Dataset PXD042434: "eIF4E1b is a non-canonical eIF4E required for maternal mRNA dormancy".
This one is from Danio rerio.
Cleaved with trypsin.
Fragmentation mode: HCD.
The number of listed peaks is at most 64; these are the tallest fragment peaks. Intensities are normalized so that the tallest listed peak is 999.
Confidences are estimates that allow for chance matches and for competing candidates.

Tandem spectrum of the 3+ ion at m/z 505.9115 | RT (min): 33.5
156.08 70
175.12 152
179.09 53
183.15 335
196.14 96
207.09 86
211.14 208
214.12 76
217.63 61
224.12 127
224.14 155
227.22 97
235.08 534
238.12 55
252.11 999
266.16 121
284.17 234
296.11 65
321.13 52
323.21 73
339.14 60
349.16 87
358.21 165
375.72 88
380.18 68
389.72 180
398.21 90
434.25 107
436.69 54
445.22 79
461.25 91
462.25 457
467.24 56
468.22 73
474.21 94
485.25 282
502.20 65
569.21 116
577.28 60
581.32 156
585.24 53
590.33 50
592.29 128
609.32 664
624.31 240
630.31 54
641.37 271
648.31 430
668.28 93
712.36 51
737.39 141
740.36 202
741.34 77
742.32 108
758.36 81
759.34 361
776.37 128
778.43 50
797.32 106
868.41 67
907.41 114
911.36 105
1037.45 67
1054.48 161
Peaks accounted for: 284.17 y2, 398.21 y3, 485.25 y4, 648.31 y5, 776.37 y6, 907.41 y7, 1054.48 y8, 252.11 b2, 349.16 b3, 462.25 b4, 609.32 b5, 740.36 b6, 868.41 b7, 266.16 y2-H2O, 467.24 y4-H2O, 468.22 y4-NH3, 758.36 y6-H2O, 759.34 y6-NH3, 380.18 y6-NH3 2+, 1037.45 y8-NH3, 235.08 b2-NH3, 445.22 b4-NH3, 592.29 b5-NH3, 224.12 a2, 434.25 a4, 581.32 a5, 712.36 a6, 183.15 internal-PI-CO, 211.14 internal-PI, 321.13 internal-SNH-H2O, 339.14 internal-SNH, 358.21 internal-PIF, 502.20 internal-YSNH
Suggested sequence: NHPIFMQYSNHK
Estimated probability: 0.99
Other candidates: none close
Modifications: none; Precursor mass error: +2.5 ppm; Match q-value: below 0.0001; Observed mass: 1514.713 Da; Stretches of unproven order: N1-H2, H11-K12